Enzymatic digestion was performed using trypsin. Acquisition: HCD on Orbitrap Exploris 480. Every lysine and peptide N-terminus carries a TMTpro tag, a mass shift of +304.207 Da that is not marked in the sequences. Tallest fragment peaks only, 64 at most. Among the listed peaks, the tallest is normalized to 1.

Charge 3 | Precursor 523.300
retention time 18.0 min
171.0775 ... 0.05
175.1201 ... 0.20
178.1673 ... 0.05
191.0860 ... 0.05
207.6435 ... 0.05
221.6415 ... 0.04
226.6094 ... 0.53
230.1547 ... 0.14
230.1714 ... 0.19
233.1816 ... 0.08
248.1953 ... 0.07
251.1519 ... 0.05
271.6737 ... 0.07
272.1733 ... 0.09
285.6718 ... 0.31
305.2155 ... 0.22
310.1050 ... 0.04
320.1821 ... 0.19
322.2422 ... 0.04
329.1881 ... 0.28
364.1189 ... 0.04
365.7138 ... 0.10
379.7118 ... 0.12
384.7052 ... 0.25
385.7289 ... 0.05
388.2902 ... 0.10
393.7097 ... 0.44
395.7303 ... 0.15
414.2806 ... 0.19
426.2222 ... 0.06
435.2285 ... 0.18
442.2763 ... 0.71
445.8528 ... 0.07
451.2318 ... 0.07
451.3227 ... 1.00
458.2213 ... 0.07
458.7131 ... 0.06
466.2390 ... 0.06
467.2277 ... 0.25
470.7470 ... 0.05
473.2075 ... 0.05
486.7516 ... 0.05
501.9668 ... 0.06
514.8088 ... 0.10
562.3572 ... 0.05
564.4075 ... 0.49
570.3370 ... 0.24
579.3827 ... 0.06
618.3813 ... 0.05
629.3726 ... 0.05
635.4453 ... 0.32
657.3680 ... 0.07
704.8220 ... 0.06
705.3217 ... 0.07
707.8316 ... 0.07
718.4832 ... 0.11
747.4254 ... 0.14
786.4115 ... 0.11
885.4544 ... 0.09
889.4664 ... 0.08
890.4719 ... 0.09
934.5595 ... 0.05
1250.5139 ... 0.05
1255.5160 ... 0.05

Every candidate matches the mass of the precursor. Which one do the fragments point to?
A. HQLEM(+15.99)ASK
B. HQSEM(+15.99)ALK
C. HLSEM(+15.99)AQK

Answer: B, HQSEM(+15.99)ALK.

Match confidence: 99%
Peaks accounted for: 221.6415 b1²⁺, 285.6718 b2²⁺, 305.2155 tag ion, 320.1821 b3-H2O²⁺, 329.1881 b3²⁺, 364.1189 int(SEM(+15.99)), 384.7052 b4-H2O²⁺, 393.7097 b4²⁺, 414.2806 a1, 442.2763 b1, 451.3227 y1, 458.2213 b5-H2O²⁺, 458.7131 b5-NH3²⁺, 467.2277 b5²⁺, 501.9668 prec-CH4SO³⁺, 564.4075 y2, 570.3370 b2, 629.3726 a3, 635.4453 y3, 657.3680 b3, 718.4832 y4-CH4SO, 786.4115 b4, 934.5595 y6-CH4SO